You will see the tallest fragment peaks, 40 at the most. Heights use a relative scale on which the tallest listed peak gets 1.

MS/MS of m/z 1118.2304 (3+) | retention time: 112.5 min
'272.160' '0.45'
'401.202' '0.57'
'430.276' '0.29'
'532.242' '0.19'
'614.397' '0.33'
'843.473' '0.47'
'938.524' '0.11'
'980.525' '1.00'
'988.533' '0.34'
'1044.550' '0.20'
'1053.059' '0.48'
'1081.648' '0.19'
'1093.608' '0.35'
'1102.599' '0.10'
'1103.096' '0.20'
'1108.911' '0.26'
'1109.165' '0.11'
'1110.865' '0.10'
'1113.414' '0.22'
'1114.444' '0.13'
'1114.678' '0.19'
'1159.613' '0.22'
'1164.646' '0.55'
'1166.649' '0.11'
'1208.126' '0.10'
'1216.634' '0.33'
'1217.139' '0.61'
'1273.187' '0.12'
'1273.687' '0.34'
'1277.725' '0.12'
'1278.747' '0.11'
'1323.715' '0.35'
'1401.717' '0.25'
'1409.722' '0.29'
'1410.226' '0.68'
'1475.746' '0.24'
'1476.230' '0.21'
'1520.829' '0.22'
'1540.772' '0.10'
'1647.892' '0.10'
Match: SLAEM(ox)GDTLTNVETNLQNQIAIHNDAIAALR
Conf.: 0.90
Runners-up: n/a
Mods: oxidation on M5 | Calculated mass: 3351.6729 Da | Mass error: -1.0 ppm | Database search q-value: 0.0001 | From protein: Beta-giardin (F6KZU6) | Position in protein: 71-101 | Protein's organism: Giardia intestinalis | Observed mass: 3351.669 Da
Assignments: b3 at 272.160; b4 at 401.202; y4 at 430.276; y6 at 614.397; y8 at 843.473; y9 at 980.525; y18 2+ at 988.533; y19-NH3 2+ at 1044.550; y19 2+ at 1053.059; y10 at 1093.608; y20 2+ at 1102.599; y20 2+ isotope at 1103.096; y21 2+ at 1159.613; y11 at 1164.646; y12 at 1277.725; y15 at 1647.892

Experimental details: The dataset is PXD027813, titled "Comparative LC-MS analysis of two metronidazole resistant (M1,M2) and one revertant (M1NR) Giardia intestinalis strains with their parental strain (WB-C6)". In terms of species, the sample is from Giardia lamblia ATCC 50803. Sample details: material: trophozoite cells; medium: TYI-S-33; strain: WB-C6; genotype: parental, metronidazole sensitive. Protease used: trypsin. Acquisition details: instrument Q Exactive Plus, fragmentation HCD.